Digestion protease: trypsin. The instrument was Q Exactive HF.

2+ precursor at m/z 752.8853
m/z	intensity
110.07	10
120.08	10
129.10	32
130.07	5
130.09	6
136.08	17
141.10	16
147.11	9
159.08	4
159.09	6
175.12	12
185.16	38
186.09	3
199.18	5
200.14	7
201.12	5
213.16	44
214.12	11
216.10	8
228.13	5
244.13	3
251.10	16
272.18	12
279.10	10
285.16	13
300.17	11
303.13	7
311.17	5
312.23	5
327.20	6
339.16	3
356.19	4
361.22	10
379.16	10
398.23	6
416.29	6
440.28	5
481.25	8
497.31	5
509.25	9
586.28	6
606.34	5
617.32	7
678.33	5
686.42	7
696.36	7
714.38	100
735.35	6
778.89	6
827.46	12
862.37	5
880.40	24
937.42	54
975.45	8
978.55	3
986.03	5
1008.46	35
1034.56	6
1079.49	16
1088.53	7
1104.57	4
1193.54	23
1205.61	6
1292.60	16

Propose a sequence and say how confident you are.
VIVNAAGPFC[Carbamidomethyl]DSVR 0.99

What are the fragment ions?
175.12 is y1; 361.22 is y3; 880.40 is y7; 937.42 is y8; 1008.46 is y9; 1079.49 is y10; 1193.54 is y11; 1292.60 is y12; 213.16 is b2; 312.23 is b3; 497.31 is b5; 185.16 is a2; 327.20 is int. IVN; 356.19 is int. VNAA; 120.08 is Imm-F

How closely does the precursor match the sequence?
The theoretical m/z is 752.8825, which gives an error of +3.8 ppm.

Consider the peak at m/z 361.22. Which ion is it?
mz=361.22; ion=y3; description=the last 3 residues (SVR), charge 1+

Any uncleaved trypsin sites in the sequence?
No.